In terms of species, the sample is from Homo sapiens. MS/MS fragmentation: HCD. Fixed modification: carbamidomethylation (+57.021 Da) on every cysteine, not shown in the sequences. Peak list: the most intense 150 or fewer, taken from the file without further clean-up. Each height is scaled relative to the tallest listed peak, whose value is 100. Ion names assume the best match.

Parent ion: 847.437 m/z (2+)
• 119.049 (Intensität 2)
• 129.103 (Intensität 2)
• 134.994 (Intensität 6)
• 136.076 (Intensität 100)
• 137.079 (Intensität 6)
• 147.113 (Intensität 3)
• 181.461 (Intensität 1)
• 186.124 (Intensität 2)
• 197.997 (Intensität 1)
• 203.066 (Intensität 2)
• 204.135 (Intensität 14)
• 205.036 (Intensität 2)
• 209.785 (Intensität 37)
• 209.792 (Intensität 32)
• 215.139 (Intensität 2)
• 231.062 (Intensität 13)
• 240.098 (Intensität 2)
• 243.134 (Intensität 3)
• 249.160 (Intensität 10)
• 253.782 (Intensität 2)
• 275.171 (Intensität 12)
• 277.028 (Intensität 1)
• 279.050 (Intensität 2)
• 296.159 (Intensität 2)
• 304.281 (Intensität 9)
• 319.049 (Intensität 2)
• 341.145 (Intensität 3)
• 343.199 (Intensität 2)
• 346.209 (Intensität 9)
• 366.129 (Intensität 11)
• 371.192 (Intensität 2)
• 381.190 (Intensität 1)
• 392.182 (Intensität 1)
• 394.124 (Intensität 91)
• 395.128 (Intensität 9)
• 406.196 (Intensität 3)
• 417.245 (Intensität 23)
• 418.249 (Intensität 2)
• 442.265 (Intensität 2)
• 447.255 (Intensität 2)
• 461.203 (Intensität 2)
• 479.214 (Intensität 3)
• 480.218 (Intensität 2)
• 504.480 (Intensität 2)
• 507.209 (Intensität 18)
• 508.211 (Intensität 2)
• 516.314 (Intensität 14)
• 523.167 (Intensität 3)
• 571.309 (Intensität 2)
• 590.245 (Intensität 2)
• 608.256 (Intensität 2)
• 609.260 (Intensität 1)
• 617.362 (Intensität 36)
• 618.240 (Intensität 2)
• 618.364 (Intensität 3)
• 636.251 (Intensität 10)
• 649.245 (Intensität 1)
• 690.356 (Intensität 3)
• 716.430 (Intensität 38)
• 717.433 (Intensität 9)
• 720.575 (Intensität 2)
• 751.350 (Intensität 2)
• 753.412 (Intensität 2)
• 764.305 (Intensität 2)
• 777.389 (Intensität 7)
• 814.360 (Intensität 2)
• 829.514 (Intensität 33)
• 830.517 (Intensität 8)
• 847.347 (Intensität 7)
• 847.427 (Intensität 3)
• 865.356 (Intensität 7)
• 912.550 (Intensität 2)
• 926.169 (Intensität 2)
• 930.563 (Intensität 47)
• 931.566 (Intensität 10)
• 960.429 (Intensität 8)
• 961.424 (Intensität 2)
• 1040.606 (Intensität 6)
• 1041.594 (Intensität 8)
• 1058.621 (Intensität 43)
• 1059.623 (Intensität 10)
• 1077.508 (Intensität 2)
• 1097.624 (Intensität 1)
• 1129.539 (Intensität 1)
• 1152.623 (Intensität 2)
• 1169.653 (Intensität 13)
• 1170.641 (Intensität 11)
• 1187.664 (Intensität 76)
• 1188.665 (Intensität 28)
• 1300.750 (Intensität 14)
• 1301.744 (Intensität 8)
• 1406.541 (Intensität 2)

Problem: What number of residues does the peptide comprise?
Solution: It contains 16 residues.

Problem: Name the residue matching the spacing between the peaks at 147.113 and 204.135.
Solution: The spacing of 57.022 matches glycine (G), whose residue mass is 57.021.

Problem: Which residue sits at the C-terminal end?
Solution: It is lysine (K).

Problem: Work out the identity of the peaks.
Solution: 147.113 [y1 +K]; 204.135 [y2 +G]; 275.171 [y3 +A]; 346.209 [y4 +A]; 417.245 [y5 +A]; 516.314 [y6 +V]; 617.362 [y7 +T]; 716.430 [y8 +V]; 829.514 [y9 +L]; 930.563 [y10 +T]; 1058.621 [y11 +Q]; 1187.664 [y12 +E]; 1300.750 [y13 +I]; 231.062 [b2 +DD]; 394.124 [b3 +Y]; 507.209 [b4 +I]; 636.251 [b5 +E]; 764.305 [b6 +Q]; 865.356 [b7 +T]; 1077.508 [b9 +LV]; 129.103 [y1-H2O]; 186.124 [y2-H2O]; 912.550 [y10-H2O]; 1040.606 [y11-H2O]; 1041.594 [y11-NH3]; 1169.653 [y12-H2O]; 1170.641 [y12-NH3]; 618.240 [b5-H2O]; 960.429 [b8-H2O]; 203.066 [a2]; 366.129 [a3]; 479.214 [a4]; 608.256 [a5]; 215.139 [int(TL)]; 243.134 [int(IE)]; 343.199 [int(QTL)]; 371.192 [int(IEQ)]; 392.182 [int(DYI)]; 406.196 [int(YIE)]; 442.265 [int(QTLV)]; 136.076 [imm Y]; 137.079 [imm Y iso1]; 395.128 [b3 iso1]; 418.249 [y5 iso1]; 508.211 [b4 iso1]; 609.260 [a5 iso1]; 618.364 [y7 iso1]; 717.433 [y8 iso1]; 830.517 [y9 iso1]; 931.566 [y10 iso1]; 961.424 [b8-H2O iso1]; 1059.623 [y11 iso1]; 1188.665 [y12 iso1]; 1301.744 [y13 iso1]

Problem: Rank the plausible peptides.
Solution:
1. DDYIEQTLVTVAAAGK (99%)

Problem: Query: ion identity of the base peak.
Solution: The peak at m/z 136.076 belongs to imm Y, i.e. the immonium ion of tyrosine.

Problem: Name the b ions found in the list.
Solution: b2, b3, b4, b5, b6, b7 and b9.

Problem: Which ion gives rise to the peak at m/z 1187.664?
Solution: You are looking at y12 at m/z 1187.664, which corresponds to the last 12 residues (EQTLVTVAAAGK), charge 1+.